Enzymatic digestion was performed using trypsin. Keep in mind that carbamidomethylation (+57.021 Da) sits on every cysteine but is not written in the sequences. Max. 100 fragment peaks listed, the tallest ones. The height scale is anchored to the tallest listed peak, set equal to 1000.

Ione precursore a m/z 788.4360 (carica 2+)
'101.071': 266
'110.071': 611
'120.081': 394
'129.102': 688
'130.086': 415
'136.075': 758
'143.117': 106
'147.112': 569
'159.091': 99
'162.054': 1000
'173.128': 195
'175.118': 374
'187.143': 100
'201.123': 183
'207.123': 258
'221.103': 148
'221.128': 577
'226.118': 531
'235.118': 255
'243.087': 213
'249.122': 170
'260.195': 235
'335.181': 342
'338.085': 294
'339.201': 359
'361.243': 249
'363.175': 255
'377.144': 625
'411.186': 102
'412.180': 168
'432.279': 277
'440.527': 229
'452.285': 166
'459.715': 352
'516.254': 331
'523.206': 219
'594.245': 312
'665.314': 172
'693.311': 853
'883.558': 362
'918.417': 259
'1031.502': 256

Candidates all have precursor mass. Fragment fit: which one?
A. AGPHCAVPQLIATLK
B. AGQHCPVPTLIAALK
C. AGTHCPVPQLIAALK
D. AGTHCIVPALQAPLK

A. The b and y ions that match come to 14 for A, 2 for B, 2 for C and 2 for D.

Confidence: almost certain
Peak annotations: 147.112 [y1 +K] | 260.195 [y2 +L] | 361.243 [y3 +T] | 432.279 [y4 +A] | 883.558 [y8] | 226.118 [b3 +AGP] | 363.175 [b4 +H] | 523.206 [b5 +C] | 594.245 [b6 +A] | 693.311 [b7 +V] | 918.417 [b9 +PQ] | 459.715 [b9 2+] | 1031.502 [b10 +L] | 516.254 [b10 2+] | 129.102 [y1-H2O] | 130.086 [y1-NH3] | 101.071 [a2] | 335.181 [a4] | 665.314 [a7] | 207.123 [PH-CO internal] | 235.118 [PH internal] | 339.201 [PQL internal] | 452.285 [PQLI internal] | 110.071 [imm H]